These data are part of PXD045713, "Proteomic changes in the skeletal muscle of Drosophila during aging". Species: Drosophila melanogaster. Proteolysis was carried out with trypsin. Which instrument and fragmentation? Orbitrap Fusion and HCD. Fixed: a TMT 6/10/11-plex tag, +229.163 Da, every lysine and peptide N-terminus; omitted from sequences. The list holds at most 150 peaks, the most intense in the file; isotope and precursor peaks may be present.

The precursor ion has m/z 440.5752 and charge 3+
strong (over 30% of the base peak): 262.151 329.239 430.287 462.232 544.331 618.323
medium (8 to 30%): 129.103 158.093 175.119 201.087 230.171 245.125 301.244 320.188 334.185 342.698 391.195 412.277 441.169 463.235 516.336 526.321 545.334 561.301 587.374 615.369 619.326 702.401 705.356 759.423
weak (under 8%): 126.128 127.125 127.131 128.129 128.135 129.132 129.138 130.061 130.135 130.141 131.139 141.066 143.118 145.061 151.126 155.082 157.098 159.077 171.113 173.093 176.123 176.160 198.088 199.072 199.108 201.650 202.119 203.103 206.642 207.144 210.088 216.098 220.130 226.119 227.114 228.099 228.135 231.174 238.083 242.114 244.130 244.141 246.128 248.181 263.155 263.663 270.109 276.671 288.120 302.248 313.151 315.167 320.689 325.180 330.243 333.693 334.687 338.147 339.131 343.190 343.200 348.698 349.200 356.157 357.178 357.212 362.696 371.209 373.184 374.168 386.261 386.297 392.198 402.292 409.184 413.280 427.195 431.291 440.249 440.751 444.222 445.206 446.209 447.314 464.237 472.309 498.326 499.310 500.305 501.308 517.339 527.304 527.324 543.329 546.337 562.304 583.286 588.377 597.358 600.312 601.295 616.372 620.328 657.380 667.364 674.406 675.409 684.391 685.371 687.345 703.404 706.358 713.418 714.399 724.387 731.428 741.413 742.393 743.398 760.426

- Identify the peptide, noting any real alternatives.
  VTNASGVAESR
Posterior probability: 99%
Competing matches: none

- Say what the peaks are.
  175.119 [y1 +R] | 262.151 [y2 +S] | 391.195 [y3 +E] | 462.232 [y4 +A] | 561.301 [y5 +V] | 618.323 [y6 +G] | 705.356 [y7 +S] | 329.239 [b1 +V] | 430.287 [b2 +T] | 544.331 [b3 +N] | 615.369 [b4 +A] | 702.401 [b5 +S] | 759.423 [b6 +G] | 158.093 [y1-NH3] | 244.141 [y2-H2O] | 245.125 [y2-NH3] | 373.184 [y3-H2O] | 374.168 [y3-NH3] | 444.222 [y4-H2O] | 445.206 [y4-NH3] | 600.312 [y6-H2O] | 601.295 [y6-NH3] | 687.345 [y7-H2O] | 412.277 [b2-H2O] | 526.321 [b3-H2O] | 527.304 [b3-NH3] | 597.358 [b4-H2O] | 684.391 [b5-H2O] | 685.371 [b5-NH3] | 741.413 [b6-H2O] | 742.393 [b6-NH3] | 301.244 [a1] | 402.292 [a2] | 516.336 [a3] | 587.374 [a4] | 674.406 [a5] | 731.428 [a6] | 129.103 [internal GV-CO] | 141.066 [internal AS-H2O] | 143.118 [internal VA-CO] | 145.061 [internal SG] | 157.098 [internal GV] | 159.077 [internal AS] | 171.113 [internal VA] | 173.093 [internal AE-CO] | 198.088 [internal TN-H2O] | 201.087 [internal AE] | 216.098 [internal TN] | 226.119 [internal SGV-H2O] | 228.135 [internal GVA] | 244.130 [internal SGV] | 270.109 [internal AES-H2O] | 288.120 [internal AES] | 315.167 [internal ASGV] | 357.178 [internal GVAE] | 230.171 [tag ion] | 126.128 [reporter ion] | 127.125 [reporter ion] | 127.131 [reporter ion] | 128.129 [reporter ion] | 128.135 [reporter ion] | 129.132 [reporter ion] | 129.138 [reporter ion] | 130.135 [reporter ion] | 130.141 [reporter ion] | 131.139 [reporter ion] | 176.123 [y1 M+1] | 231.174 [tag ion M+1] | 246.128 [y2-NH3 M+1] | 263.155 [y2 M+1] | 302.248 [a1 M+1] | 330.243 [b1 M+1] | 392.198 [y3 M+1] | 413.280 [b2-H2O M+1] | 431.291 [b2 M+1] | 446.209 [y4-NH3 M+1] | 463.235 [y4 M+1] | 464.237 [y4 M+2] | 517.339 [a3 M+1] | 527.324 [b3-H2O M+1] | 545.334 [b3 M+1] | 546.337 [b3 M+2] | 562.304 [y5 M+1] | 588.377 [a4 M+1] | 616.372 [b4 M+1] | 619.326 [y6 M+1] | 620.328 [y6 M+2] | 675.409 [a5 M+1] | 703.404 [b5 M+1] | 706.358 [y7 M+1] | 743.398 [b6-NH3 M+1] | 760.426 [b6 M+1]